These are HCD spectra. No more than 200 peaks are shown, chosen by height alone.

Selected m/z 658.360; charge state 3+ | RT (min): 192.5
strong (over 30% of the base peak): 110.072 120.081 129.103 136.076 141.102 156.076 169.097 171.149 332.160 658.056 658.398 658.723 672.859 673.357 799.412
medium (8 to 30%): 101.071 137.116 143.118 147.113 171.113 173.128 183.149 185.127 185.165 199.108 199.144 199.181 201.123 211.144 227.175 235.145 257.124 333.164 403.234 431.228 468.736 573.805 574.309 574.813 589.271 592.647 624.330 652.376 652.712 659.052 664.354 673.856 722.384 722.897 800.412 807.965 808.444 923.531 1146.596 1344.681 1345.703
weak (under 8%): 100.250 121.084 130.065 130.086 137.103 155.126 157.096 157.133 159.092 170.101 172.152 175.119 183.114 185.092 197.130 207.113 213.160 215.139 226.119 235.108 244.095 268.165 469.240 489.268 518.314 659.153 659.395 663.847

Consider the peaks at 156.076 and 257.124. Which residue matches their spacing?
Observed difference: 101.048. Matching residue: threonine (T). Residue mass: 101.048.

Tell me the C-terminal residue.
That is histidine (H).

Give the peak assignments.
156.076 → y1 +H
257.124 → y2 +T
589.271 → y6
799.412 → y8 +PI
468.736 → y9++ +H
1146.596 → y11 +PI
573.805 → y11++
624.330 → y12++ +T
672.859 → y13++ +P
722.384 → y14++ +V
199.144 → b2 +VV
663.847 → y13-H2O++
171.149 → a2
141.102 → int. PA-CO
169.097 → int. PA
171.113 → int. PT-CO
183.149 → int. PI-CO
197.130 → int. VP
199.108 → int. PT
207.113 → int. AY-CO
211.144 → int. PI
235.108 → int. AY
268.165 → int. VPA
332.160 → int. PAY
431.228 → int. VPAY
110.072 → immonium H
120.081 → immonium F
136.076 → immonium Y
121.084 → immonium F iso1
170.101 → int. PA iso1
172.152 → a2 iso1
333.164 → int. PAY iso1
469.240 → y9++ iso1
574.309 → y11++ iso1
574.813 → y11++ iso2
664.354 → y13-H2O++ iso1
673.357 → y13++ iso1
673.856 → y13++ iso2
800.412 → y8 iso1

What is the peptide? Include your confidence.
VVPAYVPTPIHPIFGGATH (confidence 0.99)

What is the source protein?
Nuclear envelope pore membrane protein POM 121 (POM121, Q96HA1), residues 1017 to 1035.